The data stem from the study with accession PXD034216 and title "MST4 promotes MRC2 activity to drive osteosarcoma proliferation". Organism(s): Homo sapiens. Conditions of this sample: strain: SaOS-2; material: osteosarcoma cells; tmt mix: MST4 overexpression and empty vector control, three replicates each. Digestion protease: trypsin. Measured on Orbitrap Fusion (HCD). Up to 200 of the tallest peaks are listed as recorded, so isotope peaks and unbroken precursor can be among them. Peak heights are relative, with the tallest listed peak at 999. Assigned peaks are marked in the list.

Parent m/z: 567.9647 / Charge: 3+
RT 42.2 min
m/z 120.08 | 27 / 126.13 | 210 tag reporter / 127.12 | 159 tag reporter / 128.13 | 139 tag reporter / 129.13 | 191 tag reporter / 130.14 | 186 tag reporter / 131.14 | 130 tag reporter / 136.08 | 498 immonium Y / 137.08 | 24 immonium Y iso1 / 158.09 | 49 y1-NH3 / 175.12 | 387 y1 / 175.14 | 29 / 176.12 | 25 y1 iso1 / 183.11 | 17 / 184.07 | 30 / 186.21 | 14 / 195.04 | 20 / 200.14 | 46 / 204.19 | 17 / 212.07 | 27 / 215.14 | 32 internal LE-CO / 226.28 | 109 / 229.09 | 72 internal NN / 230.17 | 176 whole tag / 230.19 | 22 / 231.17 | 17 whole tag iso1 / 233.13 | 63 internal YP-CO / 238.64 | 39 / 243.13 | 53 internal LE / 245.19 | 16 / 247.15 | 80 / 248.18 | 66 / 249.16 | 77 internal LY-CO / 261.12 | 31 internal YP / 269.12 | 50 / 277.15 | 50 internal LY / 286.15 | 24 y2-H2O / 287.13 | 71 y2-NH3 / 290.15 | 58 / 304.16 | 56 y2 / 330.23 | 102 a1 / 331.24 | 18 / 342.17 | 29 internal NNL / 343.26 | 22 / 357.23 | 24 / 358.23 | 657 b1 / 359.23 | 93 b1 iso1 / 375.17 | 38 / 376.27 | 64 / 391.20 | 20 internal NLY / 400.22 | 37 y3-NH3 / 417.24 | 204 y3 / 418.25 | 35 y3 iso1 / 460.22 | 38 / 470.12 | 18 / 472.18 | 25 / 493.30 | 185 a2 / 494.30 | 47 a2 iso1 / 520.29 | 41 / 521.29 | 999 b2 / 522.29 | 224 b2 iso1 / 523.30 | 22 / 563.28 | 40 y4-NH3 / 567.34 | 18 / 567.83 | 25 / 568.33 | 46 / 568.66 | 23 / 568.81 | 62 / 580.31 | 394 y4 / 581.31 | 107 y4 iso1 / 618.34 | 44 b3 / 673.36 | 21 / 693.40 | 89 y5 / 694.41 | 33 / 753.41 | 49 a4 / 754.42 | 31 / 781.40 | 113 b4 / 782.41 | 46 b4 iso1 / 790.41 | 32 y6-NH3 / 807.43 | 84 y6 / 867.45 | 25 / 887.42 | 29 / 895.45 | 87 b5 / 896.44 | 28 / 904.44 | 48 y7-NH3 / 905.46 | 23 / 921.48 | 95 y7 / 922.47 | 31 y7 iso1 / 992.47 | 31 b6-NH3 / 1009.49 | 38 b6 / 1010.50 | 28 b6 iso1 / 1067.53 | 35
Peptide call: [TMT6plex]-QYPYNNLYLER
Certainty: 99%
Alternatives: none found
Modified residues: a TMT 6/10/11-plex tag on the N-terminus | Elemental formula: C76[13C]4H117N18[15N]O22 | Calculated mass: 1700.8725 Da | Precursor error: -0.1 ppm | Matched intensity: 83% | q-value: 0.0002 | Protein's organism: Homo sapiens | Stretches of unproven order: none